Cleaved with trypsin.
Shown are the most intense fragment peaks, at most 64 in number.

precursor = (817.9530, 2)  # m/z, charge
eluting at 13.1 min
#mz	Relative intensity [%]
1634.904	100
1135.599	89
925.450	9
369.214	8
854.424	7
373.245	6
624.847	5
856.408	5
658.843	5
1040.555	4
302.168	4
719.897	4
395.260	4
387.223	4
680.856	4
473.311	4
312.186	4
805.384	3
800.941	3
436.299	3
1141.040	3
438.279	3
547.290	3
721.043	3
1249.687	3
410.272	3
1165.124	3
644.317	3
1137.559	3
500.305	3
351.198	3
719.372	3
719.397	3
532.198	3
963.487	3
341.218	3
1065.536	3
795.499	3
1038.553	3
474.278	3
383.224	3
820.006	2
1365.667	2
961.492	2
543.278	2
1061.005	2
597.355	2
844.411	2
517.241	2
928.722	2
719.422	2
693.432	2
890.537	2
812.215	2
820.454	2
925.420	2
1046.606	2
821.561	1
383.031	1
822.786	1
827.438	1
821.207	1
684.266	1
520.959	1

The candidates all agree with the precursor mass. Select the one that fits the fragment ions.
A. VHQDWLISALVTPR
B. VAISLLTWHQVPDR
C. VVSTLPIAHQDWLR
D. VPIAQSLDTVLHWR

Answer C: VVSTLPIAHQDWLR. Matched b and y ions stand at 0 for A, 1 for B, 10 for C and 1 for D.

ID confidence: confident, 99%
Assigned peaks: internal STL (302.168); b4-H2O (369.214); b4 (387.223); y3 (474.278); b5 (500.305); b6 (597.355); y10++ (624.847); y6 (854.424); y7 (925.450); y8 (1038.553); b10 (1046.606); y9 (1135.599); parent (1634.904)